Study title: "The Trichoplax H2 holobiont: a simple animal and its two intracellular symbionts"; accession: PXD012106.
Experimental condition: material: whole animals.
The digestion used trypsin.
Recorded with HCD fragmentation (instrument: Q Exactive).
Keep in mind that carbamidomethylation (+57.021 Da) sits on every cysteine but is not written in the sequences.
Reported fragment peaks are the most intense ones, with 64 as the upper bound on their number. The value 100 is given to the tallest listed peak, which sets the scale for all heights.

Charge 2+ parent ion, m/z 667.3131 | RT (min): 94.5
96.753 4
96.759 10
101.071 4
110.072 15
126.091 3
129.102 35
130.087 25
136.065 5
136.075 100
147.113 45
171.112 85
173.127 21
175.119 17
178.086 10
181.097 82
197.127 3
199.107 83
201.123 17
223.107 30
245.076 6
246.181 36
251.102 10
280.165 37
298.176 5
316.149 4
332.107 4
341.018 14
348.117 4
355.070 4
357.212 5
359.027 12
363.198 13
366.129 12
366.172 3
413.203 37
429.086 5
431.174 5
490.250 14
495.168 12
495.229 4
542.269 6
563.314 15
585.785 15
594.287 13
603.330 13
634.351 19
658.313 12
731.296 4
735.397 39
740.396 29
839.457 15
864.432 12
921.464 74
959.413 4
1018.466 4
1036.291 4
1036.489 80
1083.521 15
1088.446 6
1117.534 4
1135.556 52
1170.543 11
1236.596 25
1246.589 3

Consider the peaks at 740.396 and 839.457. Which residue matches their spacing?
Delta = 99.061; match: valine (V) (residue mass 99.068).

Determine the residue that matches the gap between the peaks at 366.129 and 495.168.
A residue mass of 129.043, that of glutamate (E), matches the observed gap of 129.039.

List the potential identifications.
YSDEVHLDEVK
Probability: 0.90

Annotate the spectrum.
110.07 = imm(H), 129.10 = y1-H2O, 130.09 = y1-NH3, 136.08 = imm(Y), 147.11 = y1, 223.11 = a2, 246.18 = y2, 251.10 = b2, 332.11 = int SDE, 348.12 = b3-H2O, 357.21 = y3-H2O, 366.13 = b3, 431.17 = int SDEV, 490.25 = y4, 495.17 = b4, 542.27 = y9 2+, 585.79 = y10 2+, 603.33 = y5, 658.31 = parent-H2O 2+, 731.30 = b6, 740.40 = y6, 839.46 = y7, 959.41 = b8, 1083.52 = y9, 1088.45 = b9, 1170.54 = y10
Likely also present: PTVDGETASLSTR/2 at m/z 667.33, with 175.12 = y1, 199.11 = b2, 298.18 = b3, 363.20 = y3, 413.20 = b4, 563.31 = y5, 634.35 = y6, 735.40 = y7, 921.46 = y9, 1036.49 = y10, 1135.56 = y11, 1236.60 = y12